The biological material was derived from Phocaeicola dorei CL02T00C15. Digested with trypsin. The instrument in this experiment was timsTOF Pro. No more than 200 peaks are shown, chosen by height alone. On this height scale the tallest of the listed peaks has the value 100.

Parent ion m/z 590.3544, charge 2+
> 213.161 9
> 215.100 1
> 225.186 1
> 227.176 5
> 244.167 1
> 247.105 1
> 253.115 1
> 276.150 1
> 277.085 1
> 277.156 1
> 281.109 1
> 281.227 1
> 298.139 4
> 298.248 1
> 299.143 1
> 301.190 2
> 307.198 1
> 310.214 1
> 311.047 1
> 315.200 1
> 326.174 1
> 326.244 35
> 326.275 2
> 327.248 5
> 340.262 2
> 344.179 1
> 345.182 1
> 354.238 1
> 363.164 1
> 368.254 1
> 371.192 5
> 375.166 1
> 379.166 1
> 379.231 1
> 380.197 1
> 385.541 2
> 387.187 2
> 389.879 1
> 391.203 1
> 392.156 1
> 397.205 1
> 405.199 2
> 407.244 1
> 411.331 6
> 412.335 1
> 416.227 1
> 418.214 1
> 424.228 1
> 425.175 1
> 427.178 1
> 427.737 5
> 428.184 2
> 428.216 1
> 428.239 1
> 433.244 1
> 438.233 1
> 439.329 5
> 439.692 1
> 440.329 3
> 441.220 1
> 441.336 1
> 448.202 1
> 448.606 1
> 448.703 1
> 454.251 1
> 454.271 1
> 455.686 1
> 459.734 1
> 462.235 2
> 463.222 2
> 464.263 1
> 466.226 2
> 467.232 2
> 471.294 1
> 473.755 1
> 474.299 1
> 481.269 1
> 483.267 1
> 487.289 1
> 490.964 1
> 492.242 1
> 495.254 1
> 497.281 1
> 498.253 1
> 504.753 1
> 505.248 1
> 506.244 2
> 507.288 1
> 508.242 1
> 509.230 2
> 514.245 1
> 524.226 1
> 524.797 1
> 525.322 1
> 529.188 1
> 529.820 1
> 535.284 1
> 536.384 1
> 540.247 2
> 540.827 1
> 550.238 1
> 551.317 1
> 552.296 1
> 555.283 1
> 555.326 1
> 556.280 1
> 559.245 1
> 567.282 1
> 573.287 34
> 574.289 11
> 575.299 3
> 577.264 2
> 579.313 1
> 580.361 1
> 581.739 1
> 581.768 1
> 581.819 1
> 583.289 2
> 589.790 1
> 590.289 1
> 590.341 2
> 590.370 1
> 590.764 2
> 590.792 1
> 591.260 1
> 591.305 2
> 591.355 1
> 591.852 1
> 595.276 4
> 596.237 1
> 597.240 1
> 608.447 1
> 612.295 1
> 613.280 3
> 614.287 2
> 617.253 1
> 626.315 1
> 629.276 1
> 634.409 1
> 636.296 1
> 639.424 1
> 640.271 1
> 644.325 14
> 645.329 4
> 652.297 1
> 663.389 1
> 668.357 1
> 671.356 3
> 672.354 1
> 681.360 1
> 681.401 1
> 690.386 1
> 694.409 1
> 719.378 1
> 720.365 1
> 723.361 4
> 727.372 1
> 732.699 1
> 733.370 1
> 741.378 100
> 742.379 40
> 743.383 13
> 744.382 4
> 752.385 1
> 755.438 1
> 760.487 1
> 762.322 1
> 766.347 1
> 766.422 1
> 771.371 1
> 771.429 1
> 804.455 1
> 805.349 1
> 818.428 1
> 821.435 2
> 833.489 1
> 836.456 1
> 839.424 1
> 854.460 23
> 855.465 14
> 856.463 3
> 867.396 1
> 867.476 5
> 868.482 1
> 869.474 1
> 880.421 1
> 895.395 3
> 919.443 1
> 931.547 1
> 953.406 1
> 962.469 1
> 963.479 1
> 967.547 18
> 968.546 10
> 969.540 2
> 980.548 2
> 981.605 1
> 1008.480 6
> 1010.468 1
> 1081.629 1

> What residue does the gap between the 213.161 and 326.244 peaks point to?
Observed difference: 113.083. Matching residue: leucine or isoleucine (L/I). Residue mass: 113.084.

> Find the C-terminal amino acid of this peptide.
That is lysine (K).

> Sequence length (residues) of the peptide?
The peptide is 11 residues long.

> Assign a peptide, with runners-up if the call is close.
  VLILPAPAEEK (confident)

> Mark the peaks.
213.161 (b2); 227.176 (int(LI)); 298.139 (int(PAE)); 298.248 (a3); 299.143 (int(PAE) M+1); 326.244 (b3); 327.248 (b3 M+1); 340.262 (int(LIL)); 371.192 (y7++); 379.231 (int(LPAP)); 387.187 (y3-H2O); 405.199 (y3); 411.331 (a4); 412.335 (a4 M+1); 427.737 (y8++); 428.239 (y8++ M+1); 439.329 (b4); 440.329 (b4 M+1); 441.336 (b4 M+2); 466.226 (int(PAPAE)); 536.384 (b5); 540.827 (y10++); 555.283 (y5-H2O); 573.287 (y5); 574.289 (y5 M+1); 595.276 (int(PAPAEE)); 626.315 (y6-H2O); 644.325 (y6); 645.329 (y6 M+1); 723.361 (y7-H2O); 741.378 (y7); 742.379 (y7 M+1); 743.383 (y7 M+2); 744.382 (y7 M+3); 836.456 (y8-H2O); 854.460 (y8); 855.465 (y8 M+1); 856.463 (y8 M+2); 967.547 (y9); 968.546 (y9 M+1)